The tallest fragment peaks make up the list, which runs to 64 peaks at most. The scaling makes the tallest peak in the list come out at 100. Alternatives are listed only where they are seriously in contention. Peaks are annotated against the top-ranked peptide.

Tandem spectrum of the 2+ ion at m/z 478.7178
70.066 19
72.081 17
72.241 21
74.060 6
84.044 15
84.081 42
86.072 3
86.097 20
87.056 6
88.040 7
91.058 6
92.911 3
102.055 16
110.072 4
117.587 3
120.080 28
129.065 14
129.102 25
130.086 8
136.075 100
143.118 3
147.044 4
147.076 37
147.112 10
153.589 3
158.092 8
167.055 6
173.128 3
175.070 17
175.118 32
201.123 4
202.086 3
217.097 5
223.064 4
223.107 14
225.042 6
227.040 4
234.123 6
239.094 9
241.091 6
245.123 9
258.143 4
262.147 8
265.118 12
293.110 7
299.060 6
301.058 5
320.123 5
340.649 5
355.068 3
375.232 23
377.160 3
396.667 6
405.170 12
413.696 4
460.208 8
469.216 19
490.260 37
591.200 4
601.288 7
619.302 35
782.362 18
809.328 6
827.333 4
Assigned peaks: imm. E-H2O at 84.044, imm. L/I at 86.097, imm. D at 88.040, imm. E at 102.055, imm. Y at 136.075, a2 at 147.076, y1-NH3 at 158.092, internal IS-CO at 173.128, b2 at 175.070, y1 at 175.118, internal IS at 201.123, y2-NH3 at 245.123, y2 at 262.147, internal YE-CO at 265.118, internal YE at 293.110, b3-H2O at 320.123, y3 at 375.232, y4 at 490.260, y5-H2O at 601.288, y5 at 619.302, y6 at 782.362
First choice: SSYEDISR
Probability correct: 0.99
Modified residues: none
Precursor error: -3.8 ppm
Share of listed intensity explained: 53%
Cleavages seen: 6 of 7
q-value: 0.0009
Source protein: Aconitate hydratase A (acnA, A0A0K2G845)
Peptide ends: one end was not made by the enzyme

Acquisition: The analysed material came from Nitrospira moscoviensis. Proteolysis was carried out with trypsin. The instrument was Q Exactive.